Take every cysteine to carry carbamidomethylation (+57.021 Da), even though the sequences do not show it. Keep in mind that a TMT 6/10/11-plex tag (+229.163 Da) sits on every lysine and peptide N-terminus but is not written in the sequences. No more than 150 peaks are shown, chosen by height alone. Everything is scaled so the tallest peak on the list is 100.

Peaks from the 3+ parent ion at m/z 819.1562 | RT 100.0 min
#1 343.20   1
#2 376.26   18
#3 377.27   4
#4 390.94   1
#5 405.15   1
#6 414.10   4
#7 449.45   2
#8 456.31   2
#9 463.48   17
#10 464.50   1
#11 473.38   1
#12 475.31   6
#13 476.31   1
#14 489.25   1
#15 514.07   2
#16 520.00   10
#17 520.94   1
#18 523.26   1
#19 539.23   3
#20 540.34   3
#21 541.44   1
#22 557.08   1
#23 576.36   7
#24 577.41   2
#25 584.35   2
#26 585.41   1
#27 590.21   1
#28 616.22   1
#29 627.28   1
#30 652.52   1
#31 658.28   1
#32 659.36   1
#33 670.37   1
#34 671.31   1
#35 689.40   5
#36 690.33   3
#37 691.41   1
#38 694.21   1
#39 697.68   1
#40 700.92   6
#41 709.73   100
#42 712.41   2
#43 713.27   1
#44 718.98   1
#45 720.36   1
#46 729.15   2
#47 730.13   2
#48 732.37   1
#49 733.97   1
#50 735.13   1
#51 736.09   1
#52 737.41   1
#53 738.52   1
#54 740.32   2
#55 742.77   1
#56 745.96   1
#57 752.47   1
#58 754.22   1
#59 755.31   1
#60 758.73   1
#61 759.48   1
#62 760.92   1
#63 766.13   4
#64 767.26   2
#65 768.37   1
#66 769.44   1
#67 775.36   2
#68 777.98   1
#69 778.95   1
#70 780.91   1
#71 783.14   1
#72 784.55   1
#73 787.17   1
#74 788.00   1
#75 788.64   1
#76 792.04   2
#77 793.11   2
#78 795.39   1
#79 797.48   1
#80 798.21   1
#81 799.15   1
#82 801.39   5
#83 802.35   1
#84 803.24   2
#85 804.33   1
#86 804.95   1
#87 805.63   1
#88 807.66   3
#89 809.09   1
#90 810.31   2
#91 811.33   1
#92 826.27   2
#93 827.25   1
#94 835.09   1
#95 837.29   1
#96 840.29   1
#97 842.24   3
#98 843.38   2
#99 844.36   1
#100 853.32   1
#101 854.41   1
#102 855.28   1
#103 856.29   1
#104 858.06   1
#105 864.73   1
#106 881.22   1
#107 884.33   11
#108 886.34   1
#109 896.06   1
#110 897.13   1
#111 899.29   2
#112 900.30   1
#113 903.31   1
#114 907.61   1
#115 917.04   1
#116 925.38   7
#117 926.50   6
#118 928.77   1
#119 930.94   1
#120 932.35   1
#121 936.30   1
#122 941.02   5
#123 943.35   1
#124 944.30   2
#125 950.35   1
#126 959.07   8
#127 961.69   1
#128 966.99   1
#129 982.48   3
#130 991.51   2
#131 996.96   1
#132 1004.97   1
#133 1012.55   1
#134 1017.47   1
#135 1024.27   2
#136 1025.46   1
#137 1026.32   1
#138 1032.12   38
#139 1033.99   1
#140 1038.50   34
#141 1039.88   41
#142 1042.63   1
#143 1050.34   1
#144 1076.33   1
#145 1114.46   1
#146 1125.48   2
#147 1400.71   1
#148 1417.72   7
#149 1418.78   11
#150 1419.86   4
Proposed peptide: LIQQNVIPPFCNLLTVK
P(correct): 0.99
Mods: only the fixed ones
Formula: C108[13C]8H193N25[15N]2O28S
Theoretical neutral mass: 2454.4438 Da
Precursor mass error: +1.2 ppm
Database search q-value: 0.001
From protein: Importin subunit alpha-3 (KPNA4, O00629)
Protein positions: 407-423
Species: Homo sapiens
Precursor neutral mass: 2454.447 Da
Order not fixed by the main ion series: L1-I2, Q4-V6, P8-L13
Annotation: 376.26 is y1 | 475.31 is y2 | 576.36 is y3 | 689.40 is y4 | 1417.72 is y10 | 709.73 is y10^2+ | 766.13 is y11^2+ | 456.31 is b2 | 584.35 is b3 | 925.38 is b6 | 463.48 is b6^2+ | 1038.50 is b7 | 520.00 is b7^2+ | 884.33 is b13^2+ | 377.27 is y1 isotope | 476.31 is y2 isotope | 577.41 is y3 isotope | 585.41 is b3 isotope

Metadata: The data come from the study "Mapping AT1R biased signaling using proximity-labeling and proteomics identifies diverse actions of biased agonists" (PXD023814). Origin (species): Homo sapiens. Proteolysis: trypsin. Peptide fragmentation: CID. Fragment masses are of low resolution, good to about 0.5 m/z.